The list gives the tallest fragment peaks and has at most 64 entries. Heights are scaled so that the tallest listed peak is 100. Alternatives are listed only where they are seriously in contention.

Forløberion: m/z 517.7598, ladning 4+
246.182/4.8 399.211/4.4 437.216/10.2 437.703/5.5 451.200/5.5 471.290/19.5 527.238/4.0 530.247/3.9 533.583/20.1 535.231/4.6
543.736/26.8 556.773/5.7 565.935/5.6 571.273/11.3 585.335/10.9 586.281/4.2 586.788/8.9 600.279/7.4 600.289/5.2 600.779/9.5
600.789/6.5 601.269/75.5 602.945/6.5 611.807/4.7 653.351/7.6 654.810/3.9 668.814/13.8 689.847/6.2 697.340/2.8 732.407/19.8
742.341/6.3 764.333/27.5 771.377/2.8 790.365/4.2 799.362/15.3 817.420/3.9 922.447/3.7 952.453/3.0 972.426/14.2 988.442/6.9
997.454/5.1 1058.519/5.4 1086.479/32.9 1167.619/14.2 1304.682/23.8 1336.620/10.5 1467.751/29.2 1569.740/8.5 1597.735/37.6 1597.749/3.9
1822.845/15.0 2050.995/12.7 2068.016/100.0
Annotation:
m/z 246.182: y2
m/z 471.290: y4
m/z 585.335: y5
m/z 732.407: y6
m/z 1167.619: y10
m/z 1304.682: y11
m/z 1467.751: y12
m/z 399.211: b3
m/z 601.269: b5
m/z 764.333: b6
m/z 451.200: b7++
m/z 972.426: b8
m/z 1086.479: b9
m/z 543.736: b9++
m/z 600.279: b10++
m/z 1336.620: b11
m/z 668.814: b11++
m/z 742.341: b12++
m/z 1597.735: b13
m/z 799.362: b13++
m/z 1822.845: b15
m/z 535.231: b9-NH3++
m/z 790.365: b13-H2O++
m/z 952.453: b16-H2O++
m/z 1569.740: a13
m/z 2068.016: precursor
m/z 600.779: b10++ isotope
Sequence: RNQSDYHANLHFNPQVK (confidence 0.99)
Modified residues: none
Elemental formula: C90H134N30O27
Monoisotopic mass: 2067.0035 Da
Precursor error: +3.2 ppm
Matched intensity: 77%
Bonds covered: 11 of 16
Precursor neutral mass: 2067.010 Da

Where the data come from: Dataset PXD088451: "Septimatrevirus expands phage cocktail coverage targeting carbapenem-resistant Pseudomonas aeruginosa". Digestion enzyme: trypsin. Data acquired on timsTOF HT.